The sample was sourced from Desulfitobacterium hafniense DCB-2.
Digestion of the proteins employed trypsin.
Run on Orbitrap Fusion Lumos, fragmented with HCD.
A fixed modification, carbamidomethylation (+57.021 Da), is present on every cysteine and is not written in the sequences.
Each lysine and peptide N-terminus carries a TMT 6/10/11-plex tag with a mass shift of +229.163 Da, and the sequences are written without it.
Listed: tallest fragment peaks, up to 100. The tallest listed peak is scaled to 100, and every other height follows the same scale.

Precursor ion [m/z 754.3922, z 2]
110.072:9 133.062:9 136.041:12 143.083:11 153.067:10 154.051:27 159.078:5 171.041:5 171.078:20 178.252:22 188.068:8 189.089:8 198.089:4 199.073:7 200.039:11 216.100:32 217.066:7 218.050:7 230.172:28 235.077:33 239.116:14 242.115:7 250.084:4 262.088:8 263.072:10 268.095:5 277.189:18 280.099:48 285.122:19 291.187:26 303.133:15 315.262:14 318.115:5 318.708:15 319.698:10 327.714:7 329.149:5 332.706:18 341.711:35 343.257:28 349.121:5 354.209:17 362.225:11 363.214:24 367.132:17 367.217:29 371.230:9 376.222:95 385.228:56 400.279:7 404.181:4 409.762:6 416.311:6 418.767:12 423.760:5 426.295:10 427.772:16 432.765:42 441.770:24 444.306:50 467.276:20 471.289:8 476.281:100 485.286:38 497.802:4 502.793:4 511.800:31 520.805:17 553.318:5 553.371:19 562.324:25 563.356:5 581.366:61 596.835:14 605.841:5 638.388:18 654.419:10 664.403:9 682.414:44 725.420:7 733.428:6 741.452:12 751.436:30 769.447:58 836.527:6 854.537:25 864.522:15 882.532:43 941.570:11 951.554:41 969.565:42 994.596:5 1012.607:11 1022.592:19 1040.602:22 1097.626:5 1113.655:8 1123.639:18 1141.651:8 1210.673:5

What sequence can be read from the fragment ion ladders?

The 2+ precursor at m/z 754.3922 corresponds to a neutral mass of 1506.770 Da.

Series: y; read from: C-terminus; start: water plus a proton (19.018):
y1 133.062: +114.044 = N
y2 280.099: +147.037 = M(+15.99)
y3 367.132: +87.033 = S
Gap between the last y ion and the whole peptide (MH+): 1140.65 = a gap (residues unknown)

b series from the N-terminal end, starting value H+ (1.007):
b1 343.257: +342.250 = L/I with the terminal +229.16
b2 444.306: +101.049 = T
b3 581.366: +137.060 = H
b4 682.414: +101.048 = T
b5 769.447: +87.033 = S
b6 882.532: +113.085 = L/I
b7 969.565: +87.033 = S
b8 1040.602: +71.037 = A
b9 1141.651: +101.049 = T
From: last b ion; to: whole peptide (MH+ - H2O); difference: 348.12 = a gap (residues unknown)

We match the spectrum to LTHTSLSATSM(ox)N, calculated mass 1506.755 Da. The steps do not tell L from I, so the letters chosen there are not shown by the ladders.

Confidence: 99%
Peak labels:
133.062  y1
280.099  y2
367.132  y3
343.257  b1
444.306  b2
581.366  b3
682.414  b4
769.447  b5
882.532  b6
441.770  b6 2+
969.565  b7
485.286  b7 2+
1040.602  b8
520.805  b8 2+
1141.651  b9
216.100  y2-CH4SO
262.088  y2-H2O
263.072  y2-NH3
303.133  y3-CH4SO
349.121  y3-H2O
404.181  y4-CH4SO
426.295  b2-H2O
563.356  b3-H2O
664.403  b4-H2O
751.436  b5-H2O
864.522  b6-H2O
432.765  b6-H2O 2+
951.554  b7-H2O
476.281  b7-H2O 2+
1022.592  b8-H2O
511.800  b8-H2O 2+
1123.639  b9-H2O
562.324  b9-H2O 2+
1210.673  b10-H2O
605.841  b10-H2O 2+
315.262  a1
416.311  a2
553.371  a3
654.419  a4
741.452  a5
854.537  a6
941.570  a7
1012.607  a8
1113.655  a9
159.078  SA internal
171.078  TS-H2O internal
189.089  TS internal
217.066  SM(ox)-H2O internal
235.077  SM(ox) internal
239.116  TH internal
110.072  H immonium
230.172  cleaved tag